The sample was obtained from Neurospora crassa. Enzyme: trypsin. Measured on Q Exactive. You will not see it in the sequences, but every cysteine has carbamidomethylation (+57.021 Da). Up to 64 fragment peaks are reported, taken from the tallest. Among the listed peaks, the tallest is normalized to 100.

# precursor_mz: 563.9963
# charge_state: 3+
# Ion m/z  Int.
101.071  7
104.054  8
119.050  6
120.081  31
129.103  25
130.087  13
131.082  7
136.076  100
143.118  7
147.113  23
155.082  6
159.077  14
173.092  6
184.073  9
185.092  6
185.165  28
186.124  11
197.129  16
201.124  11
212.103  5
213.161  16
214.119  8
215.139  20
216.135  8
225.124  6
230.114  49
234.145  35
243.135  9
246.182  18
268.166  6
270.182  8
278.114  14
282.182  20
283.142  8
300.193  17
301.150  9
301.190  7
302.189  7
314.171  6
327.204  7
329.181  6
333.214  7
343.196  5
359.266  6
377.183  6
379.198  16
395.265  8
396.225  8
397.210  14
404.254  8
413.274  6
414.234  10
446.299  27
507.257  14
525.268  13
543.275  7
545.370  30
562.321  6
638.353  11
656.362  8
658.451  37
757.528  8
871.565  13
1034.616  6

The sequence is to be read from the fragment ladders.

Precursor neutral mass is 1688.967 Da (m/z 563.9963, charge state 3+).

The y ladder begins at 19.018 (water plus a proton) and is read from the C-terminus:
y1 147.113: +128.095 = K
y2 246.182: +99.069 = V
y3 359.266: +113.084 = L/I
y4 446.299: +87.033 = S
y5 545.370: +99.071 = V
y6 658.451: +113.081 = L/I
y7 757.528: +99.077 = V
y8 871.565: +114.037 = N
y9 1034.616: +163.051 = Y
Subtract the last y ion from the whole peptide (MH+): 655.36 = a stretch that the mass alone does not identify

b ladder, read from the N-terminal end, beginning with a proton (1.007):
b2 243.135: +242.128 = a gap that may be E + L/I, or K + N (this step gives no order)
b3 314.171: +71.036 = A
b5 543.275: +229.104 = a gap that may be Q + T (this step gives no order)
b6 656.362: +113.087 = L/I

These steps get as far as [gap 242.128]A[gap 229.104]LYNVLVSLVK, leaving the gaps open. Each L may be isoleucine.

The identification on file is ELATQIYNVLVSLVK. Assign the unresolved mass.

The gap of 242.128 is EL, calculated 242.127.
The gap of 229.104 is TQ, calculated 229.106.
Whole peptide: calculated 1688.971 Da, measured 1688.967.

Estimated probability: 99%
Ion assignments:
136.076,immonium Y
230.114,internal TQ
658.451,y6
545.370,y5
185.165,internal VL-CO
446.299,y4
129.103,y1-H2O
147.113,y1
215.139,a2
282.182,internal LVS-H2O
246.182,y2
300.193,internal LVS
213.161,internal VL
278.114,internal YN
397.210,b4-H2O
525.268,b5-H2O
871.565,y8
130.087,y1-NH3
638.353,b6-H2O
201.124,internal SL
186.124,internal NV-CO
414.234,internal LATQ
243.135,b2
301.150,internal ATQ
214.119,internal NV
656.362,b6
757.528,y7
283.142,internal ATQ-H2O
101.071,immonium Q
543.275,b5
327.204,internal NVL
225.124,b2-H2O
359.266,y3
155.082,internal AT-H2O
377.183,internal YNV
173.092,internal AT
413.274,internal LVSL
314.171,b3
1034.616,y9
212.103,internal TQ-H2O
343.196,internal TQI